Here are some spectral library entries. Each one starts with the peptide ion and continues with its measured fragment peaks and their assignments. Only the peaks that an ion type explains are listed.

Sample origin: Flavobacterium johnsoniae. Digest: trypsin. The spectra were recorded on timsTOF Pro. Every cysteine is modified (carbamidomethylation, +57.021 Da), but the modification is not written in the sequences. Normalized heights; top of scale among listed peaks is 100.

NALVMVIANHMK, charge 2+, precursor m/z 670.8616
> 271.177=15 a3
> 281.161=8 b3-H2O
> 282.147=10 b3-NH3
> 299.168=37 b3
> 381.209=7 b4-NH3
> 398.238=23 b4
> 512.252=12 b5-NH3
> 529.257=29 y4
> 578.318=10 y10²⁺
> 588.811=3 b11-H2O²⁺
> 600.295=53 y5
> 662.347=10 precursor-NH3²⁺
> 713.374=48 y6
> 741.433=6 b7
> 795.412=6 y7-NH3
> 812.443=28 y7
> 943.487=48 y8
> 1042.548=100 y9
> 1155.630=7 y10
> 1156.636=9 y10 isotope
Est. probability: 99%

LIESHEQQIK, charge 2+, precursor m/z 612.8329
> 199.182=4 a2
> 370.244=9 y3-H2O
> 435.223=3 y7²⁺
> 490.750=3 y8-H2O²⁺
> 491.241=4 y8-NH3²⁺
> 499.294=2 y4-NH3
> 499.747=18 y8²⁺
> 516.316=5 y4
> 523.224=1 HEQQ internal
> 627.355=2 y5-H2O
> 645.350=9 y5
> 709.346=4 b6
> 782.411=17 y6
> 820.387=3 b7-NH3
> 837.410=2 b7
> 852.429=1 y7-NH3
> 869.455=12 y7
> 948.440=2 b8-NH3
> 965.474=2 b8
> 998.493=27 y8
> 1078.547=4 b9
> 1111.576=26 y9
> 1224.660=100 precursor
Est. probability: 99%

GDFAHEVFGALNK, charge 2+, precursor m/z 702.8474
> 374.241=3 y3
> 500.227=2 a5
> 502.298=2 y5
> 516.238=2 b10²⁺
> 528.220=3 b5
> 616.825=2 y11²⁺
> 632.335=3 y6-NH3
> 693.853=1 precursor-H2O²⁺
> 694.333=3 precursor-NH3²⁺
> 694.830=3 precursor-NH3²⁺ isotope
> 748.441=1 y7
> 756.327=9 b7
> 877.479=6 y8
> 960.408=2 b9
> 997.503=1 y9-NH3
> 1014.532=6 y9
> 1031.453=2 b10
> 1144.542=6 b11
> 1404.693=100 precursor
Est. probability: 99%